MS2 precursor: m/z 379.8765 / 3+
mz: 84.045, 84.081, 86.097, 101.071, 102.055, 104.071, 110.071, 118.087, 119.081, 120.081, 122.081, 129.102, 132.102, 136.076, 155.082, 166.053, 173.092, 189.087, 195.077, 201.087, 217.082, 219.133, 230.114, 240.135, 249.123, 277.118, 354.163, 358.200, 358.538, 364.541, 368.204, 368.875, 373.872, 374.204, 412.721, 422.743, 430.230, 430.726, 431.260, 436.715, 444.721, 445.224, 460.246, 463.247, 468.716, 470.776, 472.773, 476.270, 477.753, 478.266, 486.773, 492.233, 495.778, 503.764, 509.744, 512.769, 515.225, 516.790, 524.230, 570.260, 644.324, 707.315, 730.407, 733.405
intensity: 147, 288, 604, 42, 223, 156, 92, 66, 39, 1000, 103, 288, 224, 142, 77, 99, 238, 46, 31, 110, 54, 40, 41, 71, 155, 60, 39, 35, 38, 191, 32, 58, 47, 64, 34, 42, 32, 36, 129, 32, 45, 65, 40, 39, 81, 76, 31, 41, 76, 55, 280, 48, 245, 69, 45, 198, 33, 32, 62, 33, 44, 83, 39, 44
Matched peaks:
132.102 y1+ +L
219.133 y2+ +S
476.270 y4+ +KE
733.405 y6+ +EK
431.260 y7++ +K
495.778 y8++ +E
277.118 b2+ +FE
460.246 b7++
503.764 b8++ +S
358.200 y6-H2O++
422.743 y7-NH3++
486.773 y8-H2O++
249.123 a2+
373.872 precursor-H2O+++
374.204 precursor-NH3+++
189.087 internal ES-CO
217.082 internal ES
84.045 immonium E-H2O
84.081 immonium K-NH3
86.097 immonium L/I
102.055 immonium E
120.081 immonium F
Assignment: FEKEKKESL
ID confidence: 99%
Mods: none; Chemical formula: C51H84N12O17; Calculated monoisotopic mass: 1136.6077 Da; Precursor mass error: -0.1 ppm; Explained intensity: 55%; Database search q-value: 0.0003; From protein: Sestrin-3 (SESN3, P58005); Species: Homo sapiens; Measured neutral mass: 1136.608 Da; Order not shown by the fragments: E4-K5, K6-E7

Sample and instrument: The sample derives from Homo sapiens. Sample details: strain: HMy2.C1R transfected with HLA-B*40:02; material: B lymphoblastoid cells; extract: HLA class I-bound peptides (W6/32 immunoaffinity, acid elution). These are peptides measured without any protease digest. Acquisition details: instrument Q Exactive, fragmentation HCD.